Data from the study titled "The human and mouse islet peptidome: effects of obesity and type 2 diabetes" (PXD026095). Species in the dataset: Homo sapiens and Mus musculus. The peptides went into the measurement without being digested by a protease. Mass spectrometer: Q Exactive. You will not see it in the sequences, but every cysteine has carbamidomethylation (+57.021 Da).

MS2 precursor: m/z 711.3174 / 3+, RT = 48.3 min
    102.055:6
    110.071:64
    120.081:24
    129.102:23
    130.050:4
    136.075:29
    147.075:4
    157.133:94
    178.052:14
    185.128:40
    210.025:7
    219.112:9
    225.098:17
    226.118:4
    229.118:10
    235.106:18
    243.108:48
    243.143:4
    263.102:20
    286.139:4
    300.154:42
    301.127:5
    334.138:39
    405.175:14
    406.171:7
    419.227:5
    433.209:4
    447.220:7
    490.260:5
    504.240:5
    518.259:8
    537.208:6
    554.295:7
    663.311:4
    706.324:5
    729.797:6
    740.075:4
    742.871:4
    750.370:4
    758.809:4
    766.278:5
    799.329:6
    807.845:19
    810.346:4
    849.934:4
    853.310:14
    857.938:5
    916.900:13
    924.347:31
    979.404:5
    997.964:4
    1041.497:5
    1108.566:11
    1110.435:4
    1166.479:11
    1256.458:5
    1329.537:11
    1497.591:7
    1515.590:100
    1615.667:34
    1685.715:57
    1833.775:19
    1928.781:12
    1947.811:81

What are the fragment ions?
102.06 E immonium, 110.07 H immonium, 120.08 F immonium, 136.08 Y immonium, 157.13 a(2), 185.13 b(2), 219.11 internal-FA, 225.10 y(2)-18, 229.12 internal-LD, 235.11 internal-DF-28, 243.11 y(2), 243.14 internal-NK, 263.10 internal-DF, 286.14 internal-VGE, 300.15 b(3), 301.13 internal-YH, 334.14 internal-DFA, 406.17 y(3), 419.23 a(4), 433.21 internal-DFAV, 447.22 b(4), 490.26 a(5), 518.26 b(5), 537.21 y(4), 729.80 y(12)^2+, 766.28 y(6), 799.33 y(14)-17^2+, 807.85 y(14)^2+, 853.31 y(7), 916.90 y(16)^2+, 924.35 y(8), 1166.48 y(10), 1329.54 y(11), 1497.59 y(13)-18, 1685.72 y(15), 1947.81 y(17)

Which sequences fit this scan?
ALDFAVGEYNKASNDMYHS
Confidence: 0.99
Other possibilities: none

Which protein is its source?
Cystatin-C (CST3, P01034, Homo sapiens), residues 52 to 70.

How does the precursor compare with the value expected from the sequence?
The calculated m/z is 711.3178, so the error is -0.6 ppm.

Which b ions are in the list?
b2, b3, b4 and b5.